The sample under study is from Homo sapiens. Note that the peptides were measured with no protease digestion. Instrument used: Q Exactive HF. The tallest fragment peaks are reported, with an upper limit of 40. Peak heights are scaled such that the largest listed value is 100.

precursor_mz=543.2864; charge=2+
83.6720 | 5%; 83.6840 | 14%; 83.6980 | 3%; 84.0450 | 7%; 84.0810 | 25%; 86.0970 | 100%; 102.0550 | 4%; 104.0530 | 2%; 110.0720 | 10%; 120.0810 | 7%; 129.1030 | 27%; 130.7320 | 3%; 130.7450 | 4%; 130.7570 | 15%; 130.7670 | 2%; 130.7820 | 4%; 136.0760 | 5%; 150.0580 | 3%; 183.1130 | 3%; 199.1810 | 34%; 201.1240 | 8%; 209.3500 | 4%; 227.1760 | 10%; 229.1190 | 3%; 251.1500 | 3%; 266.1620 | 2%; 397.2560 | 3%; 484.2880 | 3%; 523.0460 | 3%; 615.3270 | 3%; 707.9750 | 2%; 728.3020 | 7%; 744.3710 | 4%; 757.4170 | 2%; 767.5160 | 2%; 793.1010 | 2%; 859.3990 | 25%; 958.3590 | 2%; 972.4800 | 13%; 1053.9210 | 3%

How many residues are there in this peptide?
9 residues.

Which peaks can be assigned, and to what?
- imm L/I, 86.0970
- a2, 199.1810
- imm K-NH3, 84.0810
- y7, 859.3990
- y8, 972.4800
- imm H, 110.0720
- b2, 227.1760
- internal LD-CO, 201.1240
- imm E-H2O, 84.0450
- y6, 744.3710
- imm E, 102.0550
- y4, 484.2880
- y3, 397.2560
- internal LD, 229.1190
- y5, 615.3270
- internal HK, 266.1620
- imm M, 104.0530

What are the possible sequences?
ILDEMSHKL, probability 99%

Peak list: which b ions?
b2.

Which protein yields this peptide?
Dihydroxyacetone phosphate acyltransferase (GNPAT, O15228), residues 106 to 114.